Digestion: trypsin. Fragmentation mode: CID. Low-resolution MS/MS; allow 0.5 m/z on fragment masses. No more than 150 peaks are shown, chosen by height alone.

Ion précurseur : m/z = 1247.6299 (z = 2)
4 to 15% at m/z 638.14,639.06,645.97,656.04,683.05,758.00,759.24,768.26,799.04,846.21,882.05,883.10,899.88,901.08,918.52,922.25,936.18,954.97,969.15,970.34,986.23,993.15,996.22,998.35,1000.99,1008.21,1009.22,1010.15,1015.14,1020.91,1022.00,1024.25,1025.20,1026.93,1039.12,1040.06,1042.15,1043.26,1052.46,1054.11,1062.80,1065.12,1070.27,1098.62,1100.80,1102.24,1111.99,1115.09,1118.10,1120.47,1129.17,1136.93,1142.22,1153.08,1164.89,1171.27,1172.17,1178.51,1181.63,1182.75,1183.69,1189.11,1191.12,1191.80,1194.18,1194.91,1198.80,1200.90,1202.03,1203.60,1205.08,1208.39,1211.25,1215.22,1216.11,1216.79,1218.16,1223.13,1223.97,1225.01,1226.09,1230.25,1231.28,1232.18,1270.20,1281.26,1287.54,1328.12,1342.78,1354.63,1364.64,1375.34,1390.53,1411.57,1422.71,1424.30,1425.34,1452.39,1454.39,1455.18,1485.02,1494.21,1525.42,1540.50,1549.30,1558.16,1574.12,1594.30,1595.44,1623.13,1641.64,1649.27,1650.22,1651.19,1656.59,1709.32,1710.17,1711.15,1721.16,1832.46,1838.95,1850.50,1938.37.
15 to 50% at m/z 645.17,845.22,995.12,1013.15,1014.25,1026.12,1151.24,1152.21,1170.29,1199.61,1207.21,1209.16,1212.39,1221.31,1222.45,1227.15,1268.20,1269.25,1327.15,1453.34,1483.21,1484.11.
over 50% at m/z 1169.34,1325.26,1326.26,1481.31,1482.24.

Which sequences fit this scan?
SINIEVEDIGVGPYYSIGEQVGR, high

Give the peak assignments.
1325.26 is y12 | 1326.26 is y12 13C | 1481.31 is y14 | 1482.24 is y14 13C | 1169.34 is b11 | 1152.21 is b11-NH3 | 1170.29 is b11 13C | 1013.15 is b9 | 1151.24 is b11-H2O | 845.22 is y8 | 1014.25 is b9 13C | 645.17 is y6 | 995.12 is b9-H2O | 1268.20 is y11 | 1269.25 is y11 13C | 883.10 is b8-NH3 | 846.21 is y8 13C | 1042.15 is a10 | 1070.27 is b10 | 639.06 is b6-NH3 | 882.05 is b8-H2O | 758.00 is y7 | 1424.30 is y13 | 1008.21 is y9 | 1153.08 is b11-NH3 13C | 656.04 is b6 | 638.14 is b6-H2O | 1009.22 is y9 13C